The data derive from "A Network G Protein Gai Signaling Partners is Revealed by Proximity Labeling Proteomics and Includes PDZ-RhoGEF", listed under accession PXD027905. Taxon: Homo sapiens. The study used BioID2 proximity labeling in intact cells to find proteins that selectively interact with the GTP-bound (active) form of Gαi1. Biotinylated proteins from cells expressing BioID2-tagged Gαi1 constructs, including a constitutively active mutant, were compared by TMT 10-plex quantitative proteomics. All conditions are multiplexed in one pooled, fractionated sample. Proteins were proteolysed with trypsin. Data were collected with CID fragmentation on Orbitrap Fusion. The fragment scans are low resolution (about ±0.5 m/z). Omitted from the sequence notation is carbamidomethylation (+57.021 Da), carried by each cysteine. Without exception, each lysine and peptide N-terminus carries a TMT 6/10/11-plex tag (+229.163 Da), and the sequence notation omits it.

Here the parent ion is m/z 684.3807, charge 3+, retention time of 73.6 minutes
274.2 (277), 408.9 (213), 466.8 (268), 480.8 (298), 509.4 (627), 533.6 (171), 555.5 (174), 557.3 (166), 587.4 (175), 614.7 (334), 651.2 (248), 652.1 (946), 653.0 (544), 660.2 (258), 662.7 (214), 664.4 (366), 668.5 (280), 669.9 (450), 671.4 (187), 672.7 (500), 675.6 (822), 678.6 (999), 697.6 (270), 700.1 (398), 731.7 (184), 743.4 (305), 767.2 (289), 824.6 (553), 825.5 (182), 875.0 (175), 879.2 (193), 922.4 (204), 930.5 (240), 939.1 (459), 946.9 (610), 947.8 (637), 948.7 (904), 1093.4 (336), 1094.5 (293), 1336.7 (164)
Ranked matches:
  KQTGSGPLGNSYVER (0.99)
Intensity explained: 36% | Cleavages seen: 10 of 14 | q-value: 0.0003
Assignments: 767.2 -> y6, 1336.7 -> y13, 668.5 -> y13^2, 587.4 -> b1, 408.9 -> b3^2, 480.8 -> b5^2, 509.4 -> b6^2, 614.7 -> b8^2, 700.1 -> b10^2, 743.4 -> b11^2, 939.1 -> b14^2, 660.2 -> y13-17^2 or y13-18^2, 824.6 -> b12^2 or y7, 678.6 -> precursor-18^3